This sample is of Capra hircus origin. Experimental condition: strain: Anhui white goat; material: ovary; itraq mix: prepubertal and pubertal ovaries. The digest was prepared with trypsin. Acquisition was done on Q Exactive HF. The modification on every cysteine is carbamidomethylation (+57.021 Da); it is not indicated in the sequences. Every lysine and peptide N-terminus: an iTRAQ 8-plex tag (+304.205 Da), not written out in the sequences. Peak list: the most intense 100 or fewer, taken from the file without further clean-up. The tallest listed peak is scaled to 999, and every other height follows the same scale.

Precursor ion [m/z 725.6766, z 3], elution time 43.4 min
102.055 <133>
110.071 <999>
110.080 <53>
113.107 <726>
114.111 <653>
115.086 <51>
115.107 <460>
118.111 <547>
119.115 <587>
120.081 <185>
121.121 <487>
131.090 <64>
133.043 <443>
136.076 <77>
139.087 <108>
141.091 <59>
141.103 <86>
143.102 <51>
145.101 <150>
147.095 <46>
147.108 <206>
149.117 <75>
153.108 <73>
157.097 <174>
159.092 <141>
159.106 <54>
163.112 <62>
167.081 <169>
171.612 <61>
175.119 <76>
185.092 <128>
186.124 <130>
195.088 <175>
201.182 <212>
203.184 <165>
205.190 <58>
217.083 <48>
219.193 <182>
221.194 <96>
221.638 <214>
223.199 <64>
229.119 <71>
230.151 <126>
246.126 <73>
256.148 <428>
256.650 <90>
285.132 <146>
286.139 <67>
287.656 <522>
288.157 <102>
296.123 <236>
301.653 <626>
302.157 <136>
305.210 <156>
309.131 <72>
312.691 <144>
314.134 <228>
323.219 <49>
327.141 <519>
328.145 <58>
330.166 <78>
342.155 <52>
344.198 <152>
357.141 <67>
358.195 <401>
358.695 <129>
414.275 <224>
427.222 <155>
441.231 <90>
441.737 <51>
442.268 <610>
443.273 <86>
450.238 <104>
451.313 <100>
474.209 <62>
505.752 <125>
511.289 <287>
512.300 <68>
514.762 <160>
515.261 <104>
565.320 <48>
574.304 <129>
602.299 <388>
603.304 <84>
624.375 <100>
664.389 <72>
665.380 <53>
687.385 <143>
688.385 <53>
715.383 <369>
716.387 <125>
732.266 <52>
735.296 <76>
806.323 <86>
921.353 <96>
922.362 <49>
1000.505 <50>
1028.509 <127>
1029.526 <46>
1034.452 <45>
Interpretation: HCLPSELLDACTFHGN (confidence 0.99)
Modified residues: only the fixed ones
Formula: C86[13C]7H143N26[15N]O29S2
Calculated monoisotopic mass: 2174.0192 Da
Share of listed intensity explained: 69%
Order not fixed by the main ion series: P4-S5, C11-T12, H14-N16
Marked peaks:
* 327.141 = y3+
* 474.209 = y4+
* 735.296 = y6+
* 806.323 = y7+
* 921.353 = y8+
* 1034.452 = y9+
* 442.268 = b1+
* 221.638 = b1++
* 602.299 = b2+
* 301.653 = b2++
* 715.383 = b3+
* 358.195 = b3++
* 450.238 = b5++
* 1028.509 = b6+
* 514.762 = b6++
* 309.131 = y3-H2O+
* 441.231 = b5-H2O++
* 505.752 = b6-H2O++
* 414.275 = a1+
* 574.304 = a2+
* 687.385 = a3+
* 157.097 = int PS-CO
* 167.081 = int PS-H2O
* 185.092 = int PS
* 195.088 = int HG
* 217.083 = int SE
* 229.119 = int LD
* 285.132 = int FH
* 296.123 = int PSE-H2O
* 314.134 = int PSE
* 330.166 = int SEL
* 342.155 = int FHG
* 102.055 = E immonium
* 110.071 = H immonium
* 133.043 = C(cam) immonium
* 305.210 = intact tag
* 113.107 = tag reporter
* 114.111 = tag reporter
* 115.107 = tag reporter
* 118.111 = tag reporter
* 119.115 = tag reporter
* 121.121 = tag reporter
* 302.157 = b2++ isotope
* 328.145 = y3+ isotope
* 358.695 = b3++ isotope
* 441.737 = b5-H2O++ isotope
* 443.273 = b1+ isotope
* 515.261 = b6++ isotope
* 603.304 = b2+ isotope
* 688.385 = a3+ isotope
* 716.387 = b3+ isotope
* 922.362 = y8+ isotope